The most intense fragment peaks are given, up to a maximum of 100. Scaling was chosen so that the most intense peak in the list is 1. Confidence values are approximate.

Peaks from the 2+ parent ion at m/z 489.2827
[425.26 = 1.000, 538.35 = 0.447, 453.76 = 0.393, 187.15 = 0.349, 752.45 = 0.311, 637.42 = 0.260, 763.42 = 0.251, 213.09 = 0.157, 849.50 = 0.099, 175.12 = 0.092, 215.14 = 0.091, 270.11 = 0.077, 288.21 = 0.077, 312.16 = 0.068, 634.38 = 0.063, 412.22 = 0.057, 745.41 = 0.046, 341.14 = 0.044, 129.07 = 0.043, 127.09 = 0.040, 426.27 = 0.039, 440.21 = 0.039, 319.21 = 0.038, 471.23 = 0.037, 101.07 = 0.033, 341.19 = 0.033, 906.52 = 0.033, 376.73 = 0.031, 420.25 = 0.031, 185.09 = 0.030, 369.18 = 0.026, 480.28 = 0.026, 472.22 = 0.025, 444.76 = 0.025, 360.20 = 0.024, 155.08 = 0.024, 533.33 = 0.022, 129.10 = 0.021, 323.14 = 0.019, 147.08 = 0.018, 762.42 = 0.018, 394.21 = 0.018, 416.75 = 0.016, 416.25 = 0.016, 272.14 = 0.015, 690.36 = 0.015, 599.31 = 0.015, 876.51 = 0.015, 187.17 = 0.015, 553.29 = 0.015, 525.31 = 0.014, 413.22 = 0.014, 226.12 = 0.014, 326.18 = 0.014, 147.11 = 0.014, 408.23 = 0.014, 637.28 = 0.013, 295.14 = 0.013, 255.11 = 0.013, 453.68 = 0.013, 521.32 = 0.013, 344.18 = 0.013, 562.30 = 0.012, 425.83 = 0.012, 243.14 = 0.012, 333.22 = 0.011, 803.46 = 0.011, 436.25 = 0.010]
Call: TLETLSSVK, probability 99%
Intensity explained: 20%; Cleavages seen: 7 of 8; Source protein: Sulfite reductase (NADPH) (DEACI_1836, A0A8S0VWS6)
Ions assigned:
y(1)	147.11
y(3)	333.22
y(4)	420.25
y(5)	533.33
y(6)	634.38
y(7)	763.42
y(8)	876.51
b(2)	215.14
b(3)	344.18
y(1)-H2O	129.10
y(7)-H2O	745.41
b(3)-H2O	326.18
a(2)	187.15
prec-H2O++	480.28

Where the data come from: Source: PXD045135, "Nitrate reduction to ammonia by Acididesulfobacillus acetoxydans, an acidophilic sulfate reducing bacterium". Source organism: Acididesulfobacillus acetoxydans. Digestion was done with trypsin. The fragmentation method was HCD, and the measurements were made on Orbitrap Exploris 480.